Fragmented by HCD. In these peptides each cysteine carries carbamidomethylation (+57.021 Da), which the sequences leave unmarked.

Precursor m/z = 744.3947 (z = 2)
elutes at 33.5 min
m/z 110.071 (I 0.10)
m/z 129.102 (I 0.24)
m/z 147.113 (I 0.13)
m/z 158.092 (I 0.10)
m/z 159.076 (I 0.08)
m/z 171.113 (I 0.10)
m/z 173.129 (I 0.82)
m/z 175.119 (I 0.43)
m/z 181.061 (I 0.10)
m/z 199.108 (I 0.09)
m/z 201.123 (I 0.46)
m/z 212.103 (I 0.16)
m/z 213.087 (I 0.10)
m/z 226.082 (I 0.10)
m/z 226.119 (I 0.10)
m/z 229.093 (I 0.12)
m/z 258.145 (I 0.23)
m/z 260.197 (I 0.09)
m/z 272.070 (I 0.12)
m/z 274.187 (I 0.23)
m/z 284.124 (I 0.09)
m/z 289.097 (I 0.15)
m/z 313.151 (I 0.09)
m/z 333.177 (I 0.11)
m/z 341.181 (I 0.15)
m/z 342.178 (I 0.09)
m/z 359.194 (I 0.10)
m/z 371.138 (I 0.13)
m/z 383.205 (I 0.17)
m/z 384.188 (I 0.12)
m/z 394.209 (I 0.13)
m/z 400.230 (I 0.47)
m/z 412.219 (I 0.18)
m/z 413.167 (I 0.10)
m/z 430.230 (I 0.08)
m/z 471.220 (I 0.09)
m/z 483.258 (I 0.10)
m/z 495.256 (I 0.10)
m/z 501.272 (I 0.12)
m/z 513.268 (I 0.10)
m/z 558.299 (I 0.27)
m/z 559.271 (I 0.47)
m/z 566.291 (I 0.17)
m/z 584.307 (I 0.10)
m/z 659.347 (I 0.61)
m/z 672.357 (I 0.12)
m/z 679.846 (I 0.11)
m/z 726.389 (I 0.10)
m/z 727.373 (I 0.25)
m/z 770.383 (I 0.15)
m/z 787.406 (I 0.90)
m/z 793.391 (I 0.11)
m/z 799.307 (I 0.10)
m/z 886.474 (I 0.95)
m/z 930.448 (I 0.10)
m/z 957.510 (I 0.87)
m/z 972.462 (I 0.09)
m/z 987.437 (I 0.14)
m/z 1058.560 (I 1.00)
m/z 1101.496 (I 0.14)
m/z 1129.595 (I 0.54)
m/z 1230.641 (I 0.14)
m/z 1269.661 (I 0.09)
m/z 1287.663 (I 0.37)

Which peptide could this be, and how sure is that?
SLGTATAVQTGTPQR
Match confidence: 99%

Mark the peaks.
158.092	y1-NH3
159.076	int(GT)
171.113	int(LG)
173.129	a2
175.119	y1
199.108	int(TP)
201.123	b2
226.119	int(PQ)
258.145	b3
341.181	b4-H2O
359.194	b4
383.205	y3-NH3
384.188	int(GTPQ)
394.209	y7++
400.230	y3
412.219	b5-H2O
430.230	b5
513.268	b6-H2O
558.299	y5
584.307	b7-H2O
659.347	y6
770.383	y7-NH3
787.406	y7
886.474	y8
957.510	y9
1058.560	y10
1129.595	y11
1230.641	y12
1269.661	y13-H2O
1287.663	y13

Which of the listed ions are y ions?
y1, y3, y5, y6, y7, y8, y9, y10, y11, y12 and y13.